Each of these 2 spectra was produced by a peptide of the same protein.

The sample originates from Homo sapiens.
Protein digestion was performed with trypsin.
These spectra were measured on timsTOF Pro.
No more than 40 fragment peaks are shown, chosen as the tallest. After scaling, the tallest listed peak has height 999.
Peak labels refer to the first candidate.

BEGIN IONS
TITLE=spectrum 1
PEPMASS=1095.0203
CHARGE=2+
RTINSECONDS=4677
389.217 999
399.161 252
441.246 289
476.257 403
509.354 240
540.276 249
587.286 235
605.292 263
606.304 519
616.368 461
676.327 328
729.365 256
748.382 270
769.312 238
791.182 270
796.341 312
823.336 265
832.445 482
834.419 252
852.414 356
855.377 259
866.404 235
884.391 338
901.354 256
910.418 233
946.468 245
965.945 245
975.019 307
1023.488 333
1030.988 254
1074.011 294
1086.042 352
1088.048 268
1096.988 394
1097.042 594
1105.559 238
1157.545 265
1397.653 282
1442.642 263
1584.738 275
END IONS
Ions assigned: 616.37: y6, 832.45: y8, 1105.56: y10, 1442.64: y12, 1584.74: y14, 389.22: b3, 476.26: b4, 605.29: b5, 676.33: b6, 910.42: b8, 587.29: b5-H2O, 729.37: b7-H2O
Best hit: FLQSEAAYC[+71.0371]C[+71.0371]VSELGELGK
Chance of being right: 0.99
Also possible: none close

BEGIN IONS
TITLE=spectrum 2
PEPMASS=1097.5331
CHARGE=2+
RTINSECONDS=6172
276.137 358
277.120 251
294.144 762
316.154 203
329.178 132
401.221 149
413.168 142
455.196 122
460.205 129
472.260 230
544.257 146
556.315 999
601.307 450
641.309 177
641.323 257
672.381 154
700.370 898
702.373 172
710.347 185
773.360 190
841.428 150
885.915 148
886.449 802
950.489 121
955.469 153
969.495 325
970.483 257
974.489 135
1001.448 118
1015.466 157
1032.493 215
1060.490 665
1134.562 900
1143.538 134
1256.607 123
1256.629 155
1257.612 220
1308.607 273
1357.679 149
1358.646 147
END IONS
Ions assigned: 294.14: y2, 1134.56: y10, 1308.61: y11, 401.22: b3, 472.26: b4, 601.31: b5, 700.37: b6, 886.45: b7, 1060.49: b8, 1256.61: b10, 1357.68: b11, 277.12: y2-NH3, 1032.49: a8, 329.18: internal-SIQ, 641.31: internal-PVTDLD
Best hit: C[+71.0371]LIAEVWC[+71.0371]PVTDLDSIQF
Chance of being right: 0.99
Also possible: none close

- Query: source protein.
  V-type proton ATPase 116 kDa subunit a 1 (ATP6V0A1, Q93050).

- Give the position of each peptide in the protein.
  FLQSEAAYCCVSELGELGK (16-34), CLIAEVWCPVTDLDSIQF (318-335).

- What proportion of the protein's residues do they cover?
  4% of the sequence (37 out of 837 residues).